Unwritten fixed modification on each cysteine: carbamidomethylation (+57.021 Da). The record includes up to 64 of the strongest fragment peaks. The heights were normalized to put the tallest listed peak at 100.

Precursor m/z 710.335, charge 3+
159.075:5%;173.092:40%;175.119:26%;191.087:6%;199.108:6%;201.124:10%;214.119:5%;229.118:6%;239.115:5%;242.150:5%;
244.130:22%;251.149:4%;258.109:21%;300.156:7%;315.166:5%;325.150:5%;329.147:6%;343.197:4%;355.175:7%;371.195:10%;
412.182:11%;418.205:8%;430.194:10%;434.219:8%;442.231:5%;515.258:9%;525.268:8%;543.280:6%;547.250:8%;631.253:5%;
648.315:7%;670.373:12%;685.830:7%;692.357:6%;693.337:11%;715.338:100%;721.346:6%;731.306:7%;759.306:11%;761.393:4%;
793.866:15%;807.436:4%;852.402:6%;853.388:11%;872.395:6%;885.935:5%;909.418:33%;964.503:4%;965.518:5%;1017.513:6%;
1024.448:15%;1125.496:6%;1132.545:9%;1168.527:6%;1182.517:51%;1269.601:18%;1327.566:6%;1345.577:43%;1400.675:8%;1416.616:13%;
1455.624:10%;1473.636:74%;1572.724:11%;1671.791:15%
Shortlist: {"TAAADLIGAYGTDGHPAEQDR": "99%"}
Theoretical neutral mass: 2127.9821 Da
Share of listed intensity explained: 71%
Cleavages seen: 17 of 20
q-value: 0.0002
Taxon: Streptomyces rimosus
Precursor neutral mass: 2127.983 Da
Peak annotations: 175.119 -> y1; 418.205 -> y3; 547.250 -> y4; 715.338 -> y6; 852.402 -> y7; 909.418 -> y8; 1024.448 -> y9; 1125.496 -> y10; 1182.517 -> y11; 1345.577 -> y12; 1416.616 -> y13; 1473.636 -> y14; 793.866 -> y15^2+; 173.092 -> b2; 244.130 -> b3; 315.166 -> b4; 430.194 -> b5; 543.280 -> b6; 1327.566 -> y12-H2O; 1455.624 -> y14-H2O; 412.182 -> b5-H2O; 525.268 -> b6-H2O; 159.075 -> GT internal; 201.124 -> DL-CO internal; 214.119 -> AAA internal; 229.118 -> DL internal; 242.150 -> IGA internal; 258.109 -> EQ internal; 300.156 -> ADL internal; 329.147 -> AEQ internal; 371.195 -> AADL internal

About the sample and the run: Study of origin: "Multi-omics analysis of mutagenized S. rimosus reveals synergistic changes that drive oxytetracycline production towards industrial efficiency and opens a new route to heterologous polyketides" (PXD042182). Source organism: Streptomyces rimosus subsp. rimosus. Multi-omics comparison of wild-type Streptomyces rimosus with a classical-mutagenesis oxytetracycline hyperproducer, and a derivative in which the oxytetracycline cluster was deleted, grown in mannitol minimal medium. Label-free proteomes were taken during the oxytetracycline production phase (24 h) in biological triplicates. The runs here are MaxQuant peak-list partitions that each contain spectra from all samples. Conditions of this sample: material: cells. The peptides come from proteins digested with trypsin. Measured on Q Exactive HF. The software merged each recognised isotope cluster into one peak at charge 1.